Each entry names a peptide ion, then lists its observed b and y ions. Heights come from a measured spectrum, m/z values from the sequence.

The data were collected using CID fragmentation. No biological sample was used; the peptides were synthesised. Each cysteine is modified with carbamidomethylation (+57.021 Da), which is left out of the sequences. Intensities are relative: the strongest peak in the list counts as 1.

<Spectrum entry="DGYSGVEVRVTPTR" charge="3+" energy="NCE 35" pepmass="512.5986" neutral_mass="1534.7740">
<ions>
  <p mz="336.119" intensity="0.140" assignment="b3"/>
  <p mz="365.222" intensity="0.030" assignment="y6++"/>
  <p mz="373.219" intensity="0.040" assignment="y3"/>
  <p mz="414.756" intensity="0.080" assignment="y7++"/>
  <p mz="423.151" intensity="0.070" assignment="b4"/>
  <p mz="474.267" intensity="0.070" assignment="y4"/>
  <p mz="479.277" intensity="0.220" assignment="y8++"/>
  <p mz="482.230" intensity="0.030" assignment="b9++"/>
  <p mz="528.812" intensity="0.120" assignment="y9++"/>
  <p mz="531.764" intensity="0.020" assignment="b10++"/>
  <p mz="557.322" intensity="0.380" assignment="y10++"/>
  <p mz="573.336" intensity="0.100" assignment="y5"/>
  <p mz="579.241" intensity="0.030" assignment="b6"/>
  <p mz="582.288" intensity="0.030" assignment="b11++"/>
  <p mz="600.838" intensity="1.000" assignment="y11++"/>
  <p mz="630.815" intensity="0.010" assignment="b12++"/>
  <p mz="682.370" intensity="0.230" assignment="y12++"/>
  <p mz="710.881" intensity="0.010" assignment="y13++"/>
</ions>
</Spectrum>

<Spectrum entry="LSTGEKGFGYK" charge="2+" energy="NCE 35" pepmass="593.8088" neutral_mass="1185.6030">
<ions>
  <p mz="201.123" intensity="0.040" assignment="b2"/>
  <p mz="310.176" intensity="0.050" assignment="y2"/>
  <p mz="367.198" intensity="0.070" assignment="y3"/>
  <p mz="410.714" intensity="0.010" assignment="b8++"/>
  <p mz="414.716" intensity="0.020" assignment="y7++"/>
  <p mz="443.227" intensity="0.110" assignment="y8++"/>
  <p mz="488.235" intensity="0.040" assignment="b5"/>
  <p mz="493.751" intensity="1.000" assignment="y9++"/>
  <p mz="514.266" intensity="0.110" assignment="y4"/>
  <p mz="520.756" intensity="0.060" assignment="b10++"/>
  <p mz="537.267" intensity="0.900" assignment="y10++"/>
  <p mz="571.287" intensity="0.290" assignment="y5"/>
  <p mz="616.330" intensity="0.030" assignment="b6"/>
  <p mz="673.352" intensity="0.060" assignment="b7"/>
  <p mz="699.382" intensity="0.190" assignment="y6"/>
  <p mz="820.420" intensity="0.060" assignment="b8"/>
  <p mz="828.425" intensity="0.060" assignment="y7"/>
  <p mz="877.441" intensity="0.050" assignment="b9"/>
  <p mz="885.446" intensity="0.280" assignment="y8"/>
  <p mz="986.494" intensity="0.240" assignment="y9"/>
  <p mz="1040.505" intensity="0.170" assignment="b10"/>
  <p mz="1073.526" intensity="0.050" assignment="y10"/>
</ions>
</Spectrum>

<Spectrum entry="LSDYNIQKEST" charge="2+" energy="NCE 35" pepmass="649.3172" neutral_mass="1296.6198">
<ions>
  <p mz="201.123" intensity="0.017" assignment="b2"/>
  <p mz="207.098" intensity="0.034" assignment="y2"/>
  <p mz="316.150" intensity="0.102" assignment="b3"/>
  <p mz="353.193" intensity="0.034" assignment="y6++"/>
  <p mz="410.214" intensity="0.034" assignment="y7++"/>
  <p mz="464.235" intensity="0.441" assignment="y4"/>
  <p mz="479.214" intensity="0.051" assignment="b4"/>
  <p mz="546.272" intensity="0.322" assignment="b9++"/>
  <p mz="589.788" intensity="1.000" assignment="b10++"/>
  <p mz="592.294" intensity="0.339" assignment="y5"/>
  <p mz="593.257" intensity="0.153" assignment="b5"/>
  <p mz="705.378" intensity="0.102" assignment="y6"/>
  <p mz="706.341" intensity="0.220" assignment="b6"/>
  <p mz="819.421" intensity="0.153" assignment="y7"/>
  <p mz="834.399" intensity="0.153" assignment="b7"/>
  <p mz="962.494" intensity="0.102" assignment="b8"/>
  <p mz="982.484" intensity="0.068" assignment="y8"/>
  <p mz="1091.537" intensity="0.475" assignment="b9"/>
  <p mz="1097.511" intensity="0.085" assignment="y9"/>
  <p mz="1178.569" intensity="0.051" assignment="b10"/>
</ions>
</Spectrum>

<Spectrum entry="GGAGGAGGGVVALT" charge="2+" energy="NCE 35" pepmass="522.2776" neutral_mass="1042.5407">
<ions>
  <p mz="233.150" intensity="0.103" assignment="y2"/>
  <p mz="243.109" intensity="0.015" assignment="b4"/>
  <p mz="300.130" intensity="0.029" assignment="b5"/>
  <p mz="304.187" intensity="0.103" assignment="y3"/>
  <p mz="371.167" intensity="0.132" assignment="b6"/>
  <p mz="403.255" intensity="0.162" assignment="y4"/>
  <p mz="428.189" intensity="0.059" assignment="b7"/>
  <p mz="485.210" intensity="0.044" assignment="b8"/>
  <p mz="502.324" intensity="0.059" assignment="y5"/>
  <p mz="542.232" intensity="0.015" assignment="b9"/>
  <p mz="616.366" intensity="0.044" assignment="y7"/>
  <p mz="641.300" intensity="0.162" assignment="b10"/>
  <p mz="673.388" intensity="0.118" assignment="y8"/>
  <p mz="740.369" intensity="0.470" assignment="b11"/>
  <p mz="744.425" intensity="0.029" assignment="y9"/>
  <p mz="801.446" intensity="0.029" assignment="y10"/>
  <p mz="811.406" intensity="0.676" assignment="b12"/>
  <p mz="858.468" intensity="0.029" assignment="y11"/>
  <p mz="924.490" intensity="1.000" assignment="b13"/>
</ions>
</Spectrum>

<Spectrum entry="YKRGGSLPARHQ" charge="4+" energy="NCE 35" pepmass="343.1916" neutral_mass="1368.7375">
<ions>
  <p mz="147.076" intensity="0.110" assignment="y1"/>
  <p mz="217.119" intensity="0.010" assignment="b6+++"/>
  <p mz="241.142" intensity="0.040" assignment="y6+++"/>
  <p mz="284.135" intensity="0.020" assignment="y2"/>
  <p mz="287.164" intensity="0.040" assignment="b8+++"/>
  <p mz="292.166" intensity="0.010" assignment="b2"/>
  <p mz="304.667" intensity="0.130" assignment="y5++"/>
  <p mz="310.843" intensity="0.100" assignment="b9+++"/>
  <p mz="325.174" intensity="0.070" assignment="b6++"/>
  <p mz="360.200" intensity="0.120" assignment="y10+++"/>
  <p mz="362.877" intensity="0.070" assignment="b10+++"/>
  <p mz="381.716" intensity="0.230" assignment="b7++"/>
  <p mz="402.899" intensity="0.360" assignment="y11+++"/>
  <p mz="404.725" intensity="0.010" assignment="y7++"/>
  <p mz="408.563" intensity="1.000" assignment="b11+++"/>
  <p mz="430.243" intensity="0.020" assignment="b8++"/>
  <p mz="440.236" intensity="0.030" assignment="y3"/>
  <p mz="448.267" intensity="0.050" assignment="b3"/>
  <p mz="461.746" intensity="0.060" assignment="y9++"/>
  <p mz="511.274" intensity="0.010" assignment="y4"/>
  <p mz="543.812" intensity="0.160" assignment="b10++"/>
  <p mz="608.326" intensity="0.030" assignment="y5"/>
  <p mz="762.426" intensity="0.010" assignment="b7"/>
</ions>
</Spectrum>